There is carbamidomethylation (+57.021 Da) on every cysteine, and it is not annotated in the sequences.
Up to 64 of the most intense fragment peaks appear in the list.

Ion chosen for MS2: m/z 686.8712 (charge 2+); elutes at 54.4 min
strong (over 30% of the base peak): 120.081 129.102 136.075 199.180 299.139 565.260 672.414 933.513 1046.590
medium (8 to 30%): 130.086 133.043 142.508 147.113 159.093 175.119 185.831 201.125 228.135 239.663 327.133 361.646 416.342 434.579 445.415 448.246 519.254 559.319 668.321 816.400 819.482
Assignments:
136.075	immonium Y
120.081	immonium F
1046.590	y9+
672.414	y6+
299.139	a2+
933.513	y8+
819.482	y7+
327.133	b2+
559.319	y5+
175.119	y1+
201.125	IS internal
228.135	LN internal
Top hit: YYLNFISPISR [secure]
Modified residues: none
Precursor mass error: +6.7 ppm
Intensity explained: 57%
Backbone bonds with an ion: 6 of 10
Measured neutral mass: 1371.728 Da

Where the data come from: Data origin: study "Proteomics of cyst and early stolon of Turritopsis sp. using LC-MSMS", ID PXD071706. Recorded for this sample: organism: Turritopsis sp; material: cyst; treatment: mechanical injury. The peptides result from digestion with trypsin. Spectra were recorded on LTQ Orbitrap using HCD fragmentation.